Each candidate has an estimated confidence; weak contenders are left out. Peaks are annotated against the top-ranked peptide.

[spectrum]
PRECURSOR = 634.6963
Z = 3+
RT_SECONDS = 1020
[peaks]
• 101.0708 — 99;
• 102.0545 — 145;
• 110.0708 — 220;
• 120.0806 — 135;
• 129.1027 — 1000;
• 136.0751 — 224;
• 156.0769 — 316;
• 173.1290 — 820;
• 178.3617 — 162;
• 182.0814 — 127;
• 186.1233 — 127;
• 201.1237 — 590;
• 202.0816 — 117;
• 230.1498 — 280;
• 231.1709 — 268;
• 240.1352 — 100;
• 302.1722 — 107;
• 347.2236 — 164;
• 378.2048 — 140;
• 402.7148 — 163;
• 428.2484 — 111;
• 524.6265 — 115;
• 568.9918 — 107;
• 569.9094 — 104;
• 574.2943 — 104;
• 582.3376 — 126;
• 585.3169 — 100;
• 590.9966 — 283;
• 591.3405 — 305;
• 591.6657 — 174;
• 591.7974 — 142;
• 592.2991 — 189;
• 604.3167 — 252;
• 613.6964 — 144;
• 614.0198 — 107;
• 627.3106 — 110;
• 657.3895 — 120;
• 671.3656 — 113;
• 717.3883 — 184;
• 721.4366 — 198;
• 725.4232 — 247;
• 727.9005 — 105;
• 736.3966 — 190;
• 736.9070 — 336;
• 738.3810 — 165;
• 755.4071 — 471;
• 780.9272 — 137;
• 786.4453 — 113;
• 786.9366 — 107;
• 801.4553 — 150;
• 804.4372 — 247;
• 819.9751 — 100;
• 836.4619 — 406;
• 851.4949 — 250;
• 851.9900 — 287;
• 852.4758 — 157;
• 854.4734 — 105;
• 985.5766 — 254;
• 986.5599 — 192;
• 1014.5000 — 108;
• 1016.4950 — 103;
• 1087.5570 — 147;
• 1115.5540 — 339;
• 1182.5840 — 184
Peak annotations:
mz,ion
231.1709,y_2+ +VL
985.5766,y_9+
736.9070,y_14++
851.4949,y_16++ +TK
201.1237,b_2+ +TV
302.1722,b_3+ +T
657.3895,b_7+
804.4372,b_8+ +M(+15.99)
402.7148,b_8++
836.4619,b_16++
727.9005,y_14-H2O++
671.3656,b_13-NH3++
173.1290,a_2+
627.3106,int(PEKSQG)
101.0708,Q immonium
102.0545,E immonium
851.9900,y_16++ iso1
Shortlist:
1. TVTKGGIM(+15.99)LPEKSQGKVL: 90%
Precursor error: +0.8 ppm | Share of listed intensity explained: 33% | Protein: 10 kDa heat shock protein, mitochondrial (HSPE1, P61604) | Location: 25-42 | Species: Homo sapiens | Measured neutral mass: 1901.067 Da | Order taken from the database: T1-V2, G5-I7, P10-K16, V17-L18

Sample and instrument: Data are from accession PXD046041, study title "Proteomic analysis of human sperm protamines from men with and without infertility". The biological source of the sample is Homo sapiens. Hypotonic sperm lysis, reduction/alkylation, HCl acid extraction and TCA precipitation of protamines; SDS-PAGE protamine 1/2 bands digested with trypsin, chymotrypsin or elastase; nanoLC C18 30 min gradient, Orbitrap Fusion Lumos data-dependent MS/MS. Sample conditions: material: sperm; extract: acid-extracted protamines, gel bands of protamine 1 and 2. Protein digestion was performed with chymotrypsin. The spectra were recorded on Orbitrap Fusion Lumos.